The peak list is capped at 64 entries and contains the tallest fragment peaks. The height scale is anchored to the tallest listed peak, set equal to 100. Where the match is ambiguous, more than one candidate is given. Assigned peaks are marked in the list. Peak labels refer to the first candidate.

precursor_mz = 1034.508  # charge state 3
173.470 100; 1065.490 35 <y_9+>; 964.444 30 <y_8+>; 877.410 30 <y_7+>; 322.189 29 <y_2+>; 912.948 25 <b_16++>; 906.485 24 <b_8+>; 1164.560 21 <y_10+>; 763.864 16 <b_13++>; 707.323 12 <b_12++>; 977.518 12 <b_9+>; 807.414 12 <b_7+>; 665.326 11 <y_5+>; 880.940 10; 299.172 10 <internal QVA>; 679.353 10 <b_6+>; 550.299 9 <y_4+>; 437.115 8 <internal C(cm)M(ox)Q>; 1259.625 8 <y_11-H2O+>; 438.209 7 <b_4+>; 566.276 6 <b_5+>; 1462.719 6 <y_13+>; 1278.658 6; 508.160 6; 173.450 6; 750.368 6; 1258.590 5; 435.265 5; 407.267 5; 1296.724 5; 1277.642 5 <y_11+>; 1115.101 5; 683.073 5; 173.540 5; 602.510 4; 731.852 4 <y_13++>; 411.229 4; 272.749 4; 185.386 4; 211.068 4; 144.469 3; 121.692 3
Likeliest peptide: HNSVQLQVAC(cm)M(ox)QLINALVTSPDDLDFR
Match probability: 0.99
Mods: carboxymethylation on C10 and oxidation on M11
Chemical formula: C132H213N37O45S2
Cleavages seen: 17 of 26
Protein match: Protein diaphanous homolog 3 (DIAPH3, Q9NSV4)
Taxon: Homo sapiens
Observed mass: 3100.502 Da
Order taken from the database: H1-V4, C10-Q12, N15-A16, P21-D22, L24-D25, F26-R27

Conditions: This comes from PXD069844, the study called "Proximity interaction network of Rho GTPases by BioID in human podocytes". This sample is of Homo sapiens origin. BioID proximity labelling in immortalized human podocytes with BirA-tagged RhoA, Rac1 and Cdc42 baits. Baits cover wild-type, nucleotide-free and constitutively active forms to map interactors of each nucleotide state. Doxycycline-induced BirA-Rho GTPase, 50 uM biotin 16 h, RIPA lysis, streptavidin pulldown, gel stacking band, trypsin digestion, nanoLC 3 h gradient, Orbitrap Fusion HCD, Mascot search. Experimental condition: material: immortalized podocytes, streptavidin pulldown. Digestion: trypsin. MS instrument: Orbitrap Fusion.